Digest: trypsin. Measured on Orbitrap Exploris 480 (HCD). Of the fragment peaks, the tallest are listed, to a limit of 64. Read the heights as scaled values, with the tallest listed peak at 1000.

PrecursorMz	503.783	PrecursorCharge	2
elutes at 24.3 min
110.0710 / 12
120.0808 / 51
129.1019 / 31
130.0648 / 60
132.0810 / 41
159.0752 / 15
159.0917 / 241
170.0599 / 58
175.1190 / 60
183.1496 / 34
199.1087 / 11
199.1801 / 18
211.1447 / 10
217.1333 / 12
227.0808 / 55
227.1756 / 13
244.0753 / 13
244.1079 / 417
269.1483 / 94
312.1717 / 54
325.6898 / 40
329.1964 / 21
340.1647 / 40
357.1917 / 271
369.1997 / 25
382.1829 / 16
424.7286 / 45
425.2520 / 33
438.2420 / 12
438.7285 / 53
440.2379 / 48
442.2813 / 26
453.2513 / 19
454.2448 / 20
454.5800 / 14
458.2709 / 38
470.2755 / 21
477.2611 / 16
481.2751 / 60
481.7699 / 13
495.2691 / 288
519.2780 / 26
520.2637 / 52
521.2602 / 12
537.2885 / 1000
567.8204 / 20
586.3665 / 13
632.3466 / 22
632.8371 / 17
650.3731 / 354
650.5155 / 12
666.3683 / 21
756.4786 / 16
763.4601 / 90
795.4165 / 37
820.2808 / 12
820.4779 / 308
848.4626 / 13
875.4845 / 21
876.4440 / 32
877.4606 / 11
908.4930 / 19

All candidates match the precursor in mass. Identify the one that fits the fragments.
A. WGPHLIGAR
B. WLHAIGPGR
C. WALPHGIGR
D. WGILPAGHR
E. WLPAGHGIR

Best fit: D

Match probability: 99%
Fragment ions:
m/z 537.2885: y5
m/z 244.1079: b2
m/z 650.3731: y6
m/z 820.4779: y8
m/z 495.2691: precursor-NH3^2
m/z 357.1917: b3
m/z 159.0917: immonium W
m/z 269.1483: y5^2
m/z 763.4601: y7
m/z 175.1190: y1
m/z 520.2637: y5-NH3
m/z 440.2379: y4
m/z 325.6898: y6^2
m/z 183.1496: internal LP-CO
m/z 442.2813: a4
m/z 369.1997: y3
m/z 329.1964: a3
m/z 470.2755: b4
m/z 199.1801: internal IL-CO
m/z 227.1756: internal IL
m/z 110.0710: immonium H
m/z 211.1447: internal LP